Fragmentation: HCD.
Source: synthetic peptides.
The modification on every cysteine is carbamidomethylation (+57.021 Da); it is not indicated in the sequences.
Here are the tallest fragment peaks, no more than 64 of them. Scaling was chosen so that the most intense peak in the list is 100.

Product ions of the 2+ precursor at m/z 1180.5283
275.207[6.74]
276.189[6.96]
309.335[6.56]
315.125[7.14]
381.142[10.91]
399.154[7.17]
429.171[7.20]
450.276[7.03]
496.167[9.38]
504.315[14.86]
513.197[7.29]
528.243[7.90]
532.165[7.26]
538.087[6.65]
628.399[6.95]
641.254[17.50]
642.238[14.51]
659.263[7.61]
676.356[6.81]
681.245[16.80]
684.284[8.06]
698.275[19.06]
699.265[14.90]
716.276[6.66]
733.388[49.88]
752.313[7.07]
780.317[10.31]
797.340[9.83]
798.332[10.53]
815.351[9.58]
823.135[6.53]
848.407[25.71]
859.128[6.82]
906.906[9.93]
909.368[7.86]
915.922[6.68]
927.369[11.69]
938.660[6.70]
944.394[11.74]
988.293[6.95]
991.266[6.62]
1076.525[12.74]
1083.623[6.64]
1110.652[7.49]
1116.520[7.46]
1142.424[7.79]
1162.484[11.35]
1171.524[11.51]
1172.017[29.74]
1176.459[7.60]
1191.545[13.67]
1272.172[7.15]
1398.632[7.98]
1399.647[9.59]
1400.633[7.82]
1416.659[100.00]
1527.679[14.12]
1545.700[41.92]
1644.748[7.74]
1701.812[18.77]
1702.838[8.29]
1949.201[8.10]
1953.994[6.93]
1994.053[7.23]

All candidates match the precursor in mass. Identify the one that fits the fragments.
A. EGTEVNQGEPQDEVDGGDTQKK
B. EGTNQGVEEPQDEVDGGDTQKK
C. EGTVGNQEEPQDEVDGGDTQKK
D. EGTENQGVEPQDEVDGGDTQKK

D fits best. Matching the b and y ions to the spectrum gives 11 for A, 12 for B, 11 for C and 15 for D.

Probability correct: 0.99
Ion assignments: 275.21: y2, 399.15: b4-H2O, 429.17: internal ENQG, 504.32: y4, 513.20: b5-H2O, 641.25: b6-H2O, 642.24: b6-NH3, 659.26: b6, 676.36: y6, 684.28: internal PQDEVD, 698.28: b7-H2O, 699.27: b7-NH3, 716.28: b7, 733.39: y7, 797.34: b8-H2O, 798.33: b8-NH3, 815.35: b8, 848.41: y8, 906.91: y17-NH3^2, 927.37: b9-NH3, 944.39: b9, 1076.53: y10, 1171.52: precursor-H2O^2, 1172.02: precursor-NH3^2, 1191.55: y11, 1398.63: y13-H2O, 1399.65: y13-NH3, 1416.66: y13, 1527.68: y14-H2O, 1545.70: y14, 1644.75: y15, 1701.81: y16